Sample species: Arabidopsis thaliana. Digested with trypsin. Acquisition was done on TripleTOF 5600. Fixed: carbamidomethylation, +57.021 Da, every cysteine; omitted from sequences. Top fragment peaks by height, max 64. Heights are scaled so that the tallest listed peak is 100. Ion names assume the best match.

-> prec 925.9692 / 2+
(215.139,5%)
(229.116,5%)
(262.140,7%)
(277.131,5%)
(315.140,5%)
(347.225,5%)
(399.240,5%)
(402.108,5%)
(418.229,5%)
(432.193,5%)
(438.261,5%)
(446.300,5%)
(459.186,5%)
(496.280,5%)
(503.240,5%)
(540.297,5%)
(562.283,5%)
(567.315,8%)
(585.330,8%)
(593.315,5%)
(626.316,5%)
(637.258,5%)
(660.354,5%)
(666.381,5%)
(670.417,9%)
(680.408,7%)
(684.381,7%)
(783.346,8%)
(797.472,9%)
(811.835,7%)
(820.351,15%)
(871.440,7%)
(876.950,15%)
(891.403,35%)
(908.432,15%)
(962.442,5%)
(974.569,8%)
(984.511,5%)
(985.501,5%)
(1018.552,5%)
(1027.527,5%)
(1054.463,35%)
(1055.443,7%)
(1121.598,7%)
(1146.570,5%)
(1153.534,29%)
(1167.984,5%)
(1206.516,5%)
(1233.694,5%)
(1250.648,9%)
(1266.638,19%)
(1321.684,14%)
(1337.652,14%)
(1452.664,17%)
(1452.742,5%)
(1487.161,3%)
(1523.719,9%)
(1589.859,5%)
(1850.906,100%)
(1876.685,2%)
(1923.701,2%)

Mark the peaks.
262.140 (y2) | 418.229 (y4) | 820.351 (y7) | 891.403 (y8) | 1054.463 (y9) | 1153.534 (y10) | 1337.652 (y12) | 1452.664 (y13) | 1523.719 (y14) | 215.139 (b2) | 585.330 (b6) | 797.472 (b8) | 496.280 (b5-H2O) | 567.315 (b6-H2O) | 680.408 (b7-H2O)

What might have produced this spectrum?
LTLADALVYACNQGVDK
Confidence: confident, 99%

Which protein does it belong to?
Leucine aminopeptidase 1 (LAP1, P30184), residues 378 to 394 (shared; other genes: 10).

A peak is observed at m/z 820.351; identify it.
The peak at m/z 820.351 is assigned to y7, which represents the last 7 residues (CNQGVDK), charge 1+.

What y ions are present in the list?
y2, y4, y7, y8, y9, y10, y12, y13 and y14.

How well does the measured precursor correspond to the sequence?
The theoretical m/z is 925.9695, which gives an error of -0.3 ppm.